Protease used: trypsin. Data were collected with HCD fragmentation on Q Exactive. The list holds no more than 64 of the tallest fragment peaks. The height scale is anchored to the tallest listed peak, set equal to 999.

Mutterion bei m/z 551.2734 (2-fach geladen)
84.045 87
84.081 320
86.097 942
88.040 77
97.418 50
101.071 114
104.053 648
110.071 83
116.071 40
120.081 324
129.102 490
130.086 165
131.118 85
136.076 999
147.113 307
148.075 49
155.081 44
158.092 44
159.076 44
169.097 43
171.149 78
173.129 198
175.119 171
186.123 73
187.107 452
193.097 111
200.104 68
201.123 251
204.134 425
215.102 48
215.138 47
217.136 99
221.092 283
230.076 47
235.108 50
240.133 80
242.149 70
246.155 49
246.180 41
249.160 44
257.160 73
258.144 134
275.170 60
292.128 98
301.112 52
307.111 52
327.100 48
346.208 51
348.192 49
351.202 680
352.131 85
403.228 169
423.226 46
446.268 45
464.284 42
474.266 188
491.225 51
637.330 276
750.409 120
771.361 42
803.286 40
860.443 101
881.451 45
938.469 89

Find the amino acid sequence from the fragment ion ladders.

The neutral mass calculated from the precursor m/z 551.2734 and charge 2+ is 1100.532 Da.

y-ion series, C-terminus onward, starting at 19.018 (water plus a proton):
y1 147.113: +128.095 = K
y2 275.170: +128.057 = Q
y3 346.208: +71.038 = A
y4 403.228: +57.020 = G
y5 474.266: +71.038 = A
y6 637.330: +163.064 = Y
y7 750.409: +113.079 = L/I
y8 881.451: +131.042 = M
y9 938.469: +57.018 = G
Between the last y ion and the whole peptide (MH+): 163.07 = Y

b ions in order from the N-terminus, measured from a proton (1.007):
b2 221.092: +220.085 = perhaps G + Y (order unknown)
b3 352.131: +131.039 = M

So the match is YGMIYAGAQK, and its mass works out to 1100.532 Da. Telling L from I takes more than these masses.

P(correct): 99%
Peak annotations:
136.076: Imm-Y
86.097: Imm-L/I
104.053: Imm-M
129.102: y1-H2O
84.081: Imm-K-NH3
147.113: y1
221.092: b2
637.330: y6
474.266: y5
403.228: y4
130.086: y1-NH3
258.144: y2-NH3
750.409: y7
101.071: Imm-Q
193.097: a2
292.128: int. YAG
938.469: y9
84.045: Imm-Q-NH3
352.131: b3
257.160: y2-H2O
200.104: int. AQ
275.170: y2
346.208: y3
235.108: int. YA
348.192: int. IYA
881.451: y8